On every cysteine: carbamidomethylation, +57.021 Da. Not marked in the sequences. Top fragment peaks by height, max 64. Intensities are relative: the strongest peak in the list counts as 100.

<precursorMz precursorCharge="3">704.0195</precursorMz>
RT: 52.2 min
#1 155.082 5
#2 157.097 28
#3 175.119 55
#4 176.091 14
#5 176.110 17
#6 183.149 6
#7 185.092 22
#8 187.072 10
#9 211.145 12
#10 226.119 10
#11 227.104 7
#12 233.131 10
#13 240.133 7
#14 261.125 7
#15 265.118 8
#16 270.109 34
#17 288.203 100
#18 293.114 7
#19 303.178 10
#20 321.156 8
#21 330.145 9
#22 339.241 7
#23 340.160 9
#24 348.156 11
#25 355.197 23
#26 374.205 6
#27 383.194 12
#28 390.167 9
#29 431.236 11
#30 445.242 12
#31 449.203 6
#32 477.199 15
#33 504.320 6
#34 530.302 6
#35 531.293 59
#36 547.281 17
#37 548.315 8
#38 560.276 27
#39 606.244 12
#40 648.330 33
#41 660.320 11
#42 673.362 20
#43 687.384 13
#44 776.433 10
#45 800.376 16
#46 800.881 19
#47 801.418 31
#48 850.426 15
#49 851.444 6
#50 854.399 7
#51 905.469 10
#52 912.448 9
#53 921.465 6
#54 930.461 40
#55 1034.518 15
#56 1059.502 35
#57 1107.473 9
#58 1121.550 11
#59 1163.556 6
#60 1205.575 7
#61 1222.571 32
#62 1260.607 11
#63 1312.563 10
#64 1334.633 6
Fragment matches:
- GP internal, 155.082
- y1, 175.119
- PL-CO internal, 183.149
- PL internal, 211.145
- PQ internal, 226.119
- PE internal, 227.104
- b3, 270.109
- y2, 288.203
- PLK internal, 339.241
- PQN internal, 340.160
- a4, 355.197
- KTGS internal, 374.205
- b4, 383.194
- y5, 547.281
- y6, 648.330
- y7, 776.433
- y14^2, 800.376
- y14^2 isotope, 800.881
- b8, 850.426
- b16^2, 854.399
- y8, 905.469
- y16-NH3^2, 912.448
- b9-NH3, 930.461
- y9, 1034.518
- b10-NH3, 1059.502
- y10, 1163.556
- b11, 1205.575
- y11, 1260.607
- b12, 1334.633
Assignment: DGPLKPQNPEEEKTGSDLR [99%]
Chemical formula: C88H144N26O34
Monoisotopic mass: 2109.0338 Da
Share of listed intensity explained: 53%
Bond coverage: 13 of 18
Organism: Rattus norvegicus
Measured neutral mass: 2109.037 Da

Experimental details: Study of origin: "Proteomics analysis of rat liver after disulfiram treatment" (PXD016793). Source organism: Rattus norvegicus. The proteins were cleaved with trypsin. MS instrument: Q Exactive | fragmentation: HCD.